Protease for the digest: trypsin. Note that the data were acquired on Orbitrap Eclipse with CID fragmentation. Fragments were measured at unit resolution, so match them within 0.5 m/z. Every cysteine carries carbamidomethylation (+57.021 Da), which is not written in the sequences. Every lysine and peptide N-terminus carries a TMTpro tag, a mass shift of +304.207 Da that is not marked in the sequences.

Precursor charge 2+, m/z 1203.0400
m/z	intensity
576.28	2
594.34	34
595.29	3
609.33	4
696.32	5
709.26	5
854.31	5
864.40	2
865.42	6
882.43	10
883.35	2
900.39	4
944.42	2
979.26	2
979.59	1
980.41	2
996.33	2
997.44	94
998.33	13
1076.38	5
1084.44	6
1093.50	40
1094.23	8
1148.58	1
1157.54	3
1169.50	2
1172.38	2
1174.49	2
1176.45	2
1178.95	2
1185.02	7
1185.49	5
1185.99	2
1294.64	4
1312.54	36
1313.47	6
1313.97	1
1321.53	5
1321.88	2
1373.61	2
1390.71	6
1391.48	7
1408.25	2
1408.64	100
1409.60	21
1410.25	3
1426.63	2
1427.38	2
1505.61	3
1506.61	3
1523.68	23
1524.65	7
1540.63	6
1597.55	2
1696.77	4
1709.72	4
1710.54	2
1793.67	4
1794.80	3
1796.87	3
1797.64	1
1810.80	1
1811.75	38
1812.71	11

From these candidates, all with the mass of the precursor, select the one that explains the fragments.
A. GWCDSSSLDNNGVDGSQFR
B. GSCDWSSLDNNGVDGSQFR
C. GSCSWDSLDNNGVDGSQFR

C, i.e. GSCSWDSLDNNGVDGSQFR. The number of matched b and y ions is 15 for A, 18 for B and 22 for C.

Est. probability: 99%
Marked peaks: 1408.64 = y13, 997.44 = b6, 1093.50 = y10, 1811.75 = b14, 1312.54 = b9, 594.34 = y5, 1523.68 = y14, 998.33 = b6 isotope, 1812.71 = b14 isotope, 882.43 = b5, 1524.65 = y14 isotope, 1540.63 = b11, 1084.44 = b7, 1313.47 = b9 isotope, 1390.71 = y13-H2O, 865.42 = y8, 709.26 = y6, 854.31 = a5, 696.32 = b4, 1076.38 = y10-NH3, 1321.53 = y12, 1793.67 = b14-H2O, 1696.77 = b13, 1709.72 = y15, 609.33 = b3, 1294.64 = b9-H2O, 595.29 = y5 isotope, 1506.61 = y14-NH3, 1505.61 = y14-H2O, 1796.87 = y16, 1426.63 = b10, 864.40 = b5-H2O, 1710.54 = y15 isotope, 883.35 = b5 isotope